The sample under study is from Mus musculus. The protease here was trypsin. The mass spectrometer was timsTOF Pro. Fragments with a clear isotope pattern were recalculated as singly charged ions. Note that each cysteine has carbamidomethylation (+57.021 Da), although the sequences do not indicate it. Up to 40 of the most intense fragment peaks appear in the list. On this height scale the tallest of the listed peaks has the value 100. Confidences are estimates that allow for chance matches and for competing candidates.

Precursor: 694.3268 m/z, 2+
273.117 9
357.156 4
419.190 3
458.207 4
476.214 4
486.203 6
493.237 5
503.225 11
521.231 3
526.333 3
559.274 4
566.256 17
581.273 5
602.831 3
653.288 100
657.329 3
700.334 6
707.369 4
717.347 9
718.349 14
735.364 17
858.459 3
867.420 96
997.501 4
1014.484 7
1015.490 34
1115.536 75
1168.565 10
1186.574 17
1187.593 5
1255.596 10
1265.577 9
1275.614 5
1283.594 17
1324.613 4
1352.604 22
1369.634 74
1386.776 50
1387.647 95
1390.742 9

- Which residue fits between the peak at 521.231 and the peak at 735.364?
  Gap: 214.133 | Match: lysine (K) with hydroxyisobutyrylation | Residue mass: 214.132

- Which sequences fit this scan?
  NSATFK(hib)SFEDR
P(correct): 0.90

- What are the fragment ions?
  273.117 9 b3
357.156 4 ?
419.190 3 y3
458.207 4 ?
476.214 4 ?
486.203 6 ?
493.237 5 a5
503.225 11 b5-H2O
521.231 3 b5
526.333 3 ?
559.274 4 ?
566.256 17 y4
581.273 5 ?
602.831 3 ?
653.288 100 y5
657.329 3 ?
700.334 6 ?
707.369 4 a6
717.347 9 b6-H2O
718.349 14 b6-NH3
735.364 17 b6
858.459 3 ?
867.420 96 y6
997.501 4 ?
1014.484 7 y7
1015.490 34 ?
1115.536 75 y8
1168.565 10 y9-H2O
1186.574 17 y9
1187.593 5 ?
1255.596 10 y10-H2O
1265.577 9 ?
1275.614 5 ?
1283.594 17 ?
1324.613 4 ?
1352.604 22 ?
1369.634 74 ?
1386.776 50 ?
1387.647 95 precursor
1390.742 9 ?

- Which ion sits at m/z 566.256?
  The identity of the m/z 566.256 peak is y4: the last 4 residues (FEDR), charge 1+.